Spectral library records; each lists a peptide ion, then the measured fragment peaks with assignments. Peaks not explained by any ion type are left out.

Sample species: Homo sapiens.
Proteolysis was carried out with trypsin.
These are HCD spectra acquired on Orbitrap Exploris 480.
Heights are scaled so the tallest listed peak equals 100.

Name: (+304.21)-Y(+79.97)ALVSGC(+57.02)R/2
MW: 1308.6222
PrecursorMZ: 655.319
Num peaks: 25
112.087 22 immonium R-17
158.093 24 y(1)-17
175.119 77 y(1)
305.215 14 whole tag
318.124 35 y(2)-17
335.150 19 y(2)
375.145 25 y(3)-17
392.172 39 y(3)
461.193 20 y(4)-18
462.177 40 y(4)-17
479.204 100 y(4)
520.250 12 a(1)
548.245 28 b(1)
578.273 32 y(5)
606.331 46 parent-98^2
619.282 62 b(2)
646.314 39 parent-18^2
691.357 23 y(6)
704.372 26 a(3)
732.366 95 b(3)
762.394 48 y(7)
803.439 20 a(4)
831.434 69 b(4)
900.457 23 b(5)-18
918.466 14 b(5)
Match confidence: 99%

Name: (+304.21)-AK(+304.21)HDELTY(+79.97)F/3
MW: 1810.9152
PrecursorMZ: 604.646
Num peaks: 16
102.055 6 immonium E
110.071 21 immonium H
120.081 44 immonium F
166.086 26 y(1)
216.042 73 immonium Y(ph)
305.215 7 whole tag
376.252 14 b(1)
404.781 57 b(2)^2
409.117 11 y(2)
473.311 42 b(3)^2
510.164 19 y(3)
530.824 72 b(4)^2
595.346 100 b(5)^2
651.888 30 b(6)^2
693.406 21 b(7)-18^2
702.412 7 b(7)^2
Match confidence: 99%

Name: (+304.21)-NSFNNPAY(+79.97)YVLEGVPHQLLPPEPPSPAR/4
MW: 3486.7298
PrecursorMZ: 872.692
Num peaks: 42
110.071 8 immonium H
120.081 12 immonium F
136.075 10 immonium Y
141.102 8 internal PA-28
169.097 14 internal PA
175.119 5 y(1)
207.124 10 internal PH-28
216.042 13 immonium Y(ph)
229.093 4 internal NN
235.119 24 internal PH
300.155 4 internal LEG
312.676 14 y(6)^2
324.155 6 internal PPE
363.177 10 internal PHQ
412.126 41 internal PAY(+79.97)
419.257 5 b(1)
474.250 40 y(9)^2
476.261 12 internal PHQL
506.288 9 b(2)
527.293 6 y(5)
575.190 8 internal PAY(+79.97)Y
589.345 19 internal PHQLL
607.319 5 y(6)-17
624.346 59 y(6)
653.357 14 b(3)
674.258 7 internal PAY(+79.97)YV
767.400 25 b(4)
768.419 6 y(14)^2
846.463 4 y(16)^2
850.440 19 y(8)
853.448 4 a(5)
864.416 14 b(5)-17
881.443 70 b(5)
930.466 4 y(9)-17
947.493 100 y(9)
1060.577 12 y(10)
1173.660 11 y(11)
1292.562 5 b(8)
1301.720 6 y(12)
1302.722 8 y(12) isotope
1438.781 5 y(13)
1535.832 21 y(14)
Match confidence: 98%

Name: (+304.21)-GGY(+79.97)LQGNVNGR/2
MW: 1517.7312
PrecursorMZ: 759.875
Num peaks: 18
112.086 37 immonium R-17
175.118 70 y(1)
216.041 47 immonium Y(ph)
232.140 56 y(2)
329.156 70 y(3)-17
346.182 50 y(3)
362.235 34 b(1)
445.249 36 y(4)
616.314 94 y(6)
634.290 45 a(3)
662.284 86 b(3)
710.882 95 parent-98^2
744.372 49 y(7)
750.864 49 parent-18^2
751.357 100 parent-17^2
775.368 76 b(4)
857.456 72 y(8)
903.426 56 b(5)
Match confidence: 99%